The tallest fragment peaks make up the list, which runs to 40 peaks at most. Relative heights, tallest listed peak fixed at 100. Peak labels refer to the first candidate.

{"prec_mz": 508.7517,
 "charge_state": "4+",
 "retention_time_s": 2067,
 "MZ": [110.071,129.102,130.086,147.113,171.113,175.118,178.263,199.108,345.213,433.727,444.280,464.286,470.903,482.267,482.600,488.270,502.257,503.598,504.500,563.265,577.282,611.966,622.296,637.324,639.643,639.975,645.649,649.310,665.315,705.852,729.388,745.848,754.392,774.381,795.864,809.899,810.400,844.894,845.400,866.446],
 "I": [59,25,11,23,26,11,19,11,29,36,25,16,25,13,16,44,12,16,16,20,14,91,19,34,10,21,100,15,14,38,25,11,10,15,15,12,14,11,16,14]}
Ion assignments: H immonium = 110.071, y1-H2O = 129.102, y1-NH3 = 130.086, y1 = 147.113, a2 = 171.113, b2 = 199.108, y3 = 345.213, y7 2+ = 433.727, y12 3+ = 470.903, y8 2+ = 502.257, precursor-NH3 4+ = 504.500, b15 3+ = 563.265, y16 3+ = 611.966, b6 = 622.296, y11 2+ = 637.324, y17 3+ = 645.649, y12 2+ = 705.852, y6 = 729.388, y13 2+ = 774.381, y14 2+ = 809.899, y14 2+ M+1 = 810.400, y7 = 866.446
Candidate: PTSQAHHAAQHHQQQPTK, probability 99%
Molecular formula: C85H130N32O27
Bond coverage: 11 of 17
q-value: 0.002
From protein: Zinc finger protein MSN4 (MSN4, P33749)
Precursor neutral mass: 2030.978 Da
Peptide ends: one end was not made by the enzyme

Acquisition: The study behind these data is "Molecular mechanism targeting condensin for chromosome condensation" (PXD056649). The analysed material came from Saccharomyces cerevisiae. Sample conditions: material: recombinant full-length Sgo1 with condensin holo-complex; treatment: BS3 crosslinking; extract: gel band, GluC then trypsin digest. The enzyme used for digestion was trypsin. For these measurements the instrument was Orbitrap Fusion Lumos.